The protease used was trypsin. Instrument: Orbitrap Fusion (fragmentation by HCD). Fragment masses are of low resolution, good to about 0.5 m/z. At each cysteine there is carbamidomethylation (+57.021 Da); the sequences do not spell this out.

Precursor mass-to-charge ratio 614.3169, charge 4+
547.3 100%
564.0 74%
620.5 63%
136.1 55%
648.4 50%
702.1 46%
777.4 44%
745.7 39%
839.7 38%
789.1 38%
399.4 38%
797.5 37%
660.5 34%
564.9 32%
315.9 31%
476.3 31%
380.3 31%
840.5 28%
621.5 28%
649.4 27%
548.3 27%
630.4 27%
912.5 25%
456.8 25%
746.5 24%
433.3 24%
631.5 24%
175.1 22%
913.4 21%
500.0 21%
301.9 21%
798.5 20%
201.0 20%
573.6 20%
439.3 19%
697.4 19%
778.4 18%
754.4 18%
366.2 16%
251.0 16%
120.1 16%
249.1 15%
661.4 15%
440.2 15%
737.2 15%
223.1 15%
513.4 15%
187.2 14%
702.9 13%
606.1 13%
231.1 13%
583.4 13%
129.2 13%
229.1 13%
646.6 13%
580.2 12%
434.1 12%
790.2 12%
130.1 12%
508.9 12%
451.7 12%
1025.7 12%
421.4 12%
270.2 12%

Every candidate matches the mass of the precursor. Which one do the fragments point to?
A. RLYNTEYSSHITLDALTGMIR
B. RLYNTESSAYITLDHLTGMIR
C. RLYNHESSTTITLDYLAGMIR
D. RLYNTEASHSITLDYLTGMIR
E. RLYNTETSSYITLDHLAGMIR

Answer: E

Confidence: 99%
Matched peaks: 175.1 -> y1; 476.3 -> y4; 660.5 -> y6; 797.5 -> y7; 399.4 -> y7++; 912.5 -> y8; 456.8 -> y8++; 1025.7 -> y9; 513.4 -> y9++; 564.0 -> y10++; 620.5 -> y11++; 702.1 -> y12++; 745.7 -> y13++; 789.1 -> y14++; 839.7 -> y15++; 433.3 -> b3; 648.4 -> b5; 777.4 -> b6; 630.4 -> b5-H2O; 129.2 -> a1; 270.2 -> b2 or y2-H2O; 547.3 -> y5 or b4; 136.1 -> imm Y; 649.4 -> b5 iso1; 661.4 -> y6 iso1; 778.4 -> b6 iso1; 798.5 -> y7 iso1